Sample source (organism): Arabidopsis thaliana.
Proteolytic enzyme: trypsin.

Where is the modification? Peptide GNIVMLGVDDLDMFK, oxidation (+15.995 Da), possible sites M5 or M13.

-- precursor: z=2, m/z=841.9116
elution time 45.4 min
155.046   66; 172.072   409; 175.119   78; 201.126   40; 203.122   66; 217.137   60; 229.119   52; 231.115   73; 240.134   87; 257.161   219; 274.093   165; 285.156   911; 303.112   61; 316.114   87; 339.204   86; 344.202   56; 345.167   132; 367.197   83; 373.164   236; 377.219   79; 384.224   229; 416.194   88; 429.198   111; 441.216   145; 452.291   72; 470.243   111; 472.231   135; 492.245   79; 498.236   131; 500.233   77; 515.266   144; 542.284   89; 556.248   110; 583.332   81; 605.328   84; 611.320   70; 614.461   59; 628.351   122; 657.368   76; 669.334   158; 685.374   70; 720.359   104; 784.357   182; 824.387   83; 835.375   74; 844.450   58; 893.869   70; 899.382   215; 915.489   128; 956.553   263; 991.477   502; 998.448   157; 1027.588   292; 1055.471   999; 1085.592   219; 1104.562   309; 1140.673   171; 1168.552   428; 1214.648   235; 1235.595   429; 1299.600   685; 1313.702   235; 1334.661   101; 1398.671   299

Ion(s) y7 at 899.382, y9 at 1055.471 and y10 at 1168.552: match for M13, no match for M5. The modification is assigned to M13: GNIVMLGVDDLDM(+15.99)FK.

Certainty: very strong
Explained peaks:
- y3, 441.216
- y4, 556.248
- y5, 669.334
- y6, 784.357
- y7, 899.382
- y8, 998.448
- y9, 1055.471
- y10, 1168.552
- y11, 1299.600
- y12, 1398.671
- b2, 172.072
- b3, 285.156
- b4, 384.224
- b5, 515.266
- b6, 628.351
- b7, 685.374
- y3-CH4SO, 377.219
- y4-CH4SO, 492.245
- y5-CH4SO, 605.328
- y6-CH4SO, 720.359
- y9-CH4SO, 991.477
- y10-CH4SO, 1104.562
- y11-CH4SO, 1235.595
- y12-CH4SO, 1334.661
- b2-NH3, 155.046
- b4-NH3, 367.197
- b5-NH3, 498.236
- b6-NH3, 611.320
- a3, 257.161
- internal DL-CO, 201.126
- internal VM-CO, 203.122
- internal DL, 229.119
- internal VM, 231.115
- internal IVM, 344.202